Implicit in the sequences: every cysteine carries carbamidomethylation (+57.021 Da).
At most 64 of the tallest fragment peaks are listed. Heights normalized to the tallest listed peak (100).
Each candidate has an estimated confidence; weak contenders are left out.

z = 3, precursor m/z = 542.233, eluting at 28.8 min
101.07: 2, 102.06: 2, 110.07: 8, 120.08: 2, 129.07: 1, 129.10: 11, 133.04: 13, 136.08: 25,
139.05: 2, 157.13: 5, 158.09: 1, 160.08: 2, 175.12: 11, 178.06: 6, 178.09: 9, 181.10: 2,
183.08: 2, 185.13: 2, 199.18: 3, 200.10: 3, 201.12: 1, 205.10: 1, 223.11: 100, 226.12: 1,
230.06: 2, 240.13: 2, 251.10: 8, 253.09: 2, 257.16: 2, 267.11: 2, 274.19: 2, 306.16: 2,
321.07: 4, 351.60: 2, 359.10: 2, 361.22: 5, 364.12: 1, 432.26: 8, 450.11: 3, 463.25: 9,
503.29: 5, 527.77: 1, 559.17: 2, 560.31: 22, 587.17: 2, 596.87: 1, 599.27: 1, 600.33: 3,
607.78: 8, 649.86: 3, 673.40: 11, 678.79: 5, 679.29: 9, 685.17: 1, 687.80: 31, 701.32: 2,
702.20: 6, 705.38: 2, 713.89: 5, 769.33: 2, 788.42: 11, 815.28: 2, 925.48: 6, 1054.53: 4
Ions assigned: 175.12 y1, 274.19 y2, 361.22 y3, 432.26 y4, 503.29 y5, 560.31 y6, 673.40 y7, 788.42 y8, 925.48 y9, 463.25 y9++, 1054.53 y10, 527.77 y10++, 607.78 y11++, 687.80 y12++, 769.33 y13++, 251.10 b2, 158.09 y1-NH3, 257.16 y2-NH3, 599.27 y11-NH3++, 678.79 y12-H2O++, 679.29 y12-NH3++, 223.11 a2, 101.07 int GA-CO, 129.07 int GA, 200.10 int GAA, 253.09 int HD, 267.11 int EH, 321.07 int CC, 450.11 int CCE, 587.17 int CCEH, 102.06 immonium E, 110.07 immonium H, 133.04 immonium C(cam), 136.08 immonium Y
Proposed peptides:
* SYCCEHDLGAASVR (99%)
Modified residues: only the fixed ones | Formula: C65H101N21O24S2 | Calculated mass: 1623.6770 Da

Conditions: The sample comes from Homo sapiens. For digestion, trypsin was used. Method used for fragmentation: HCD.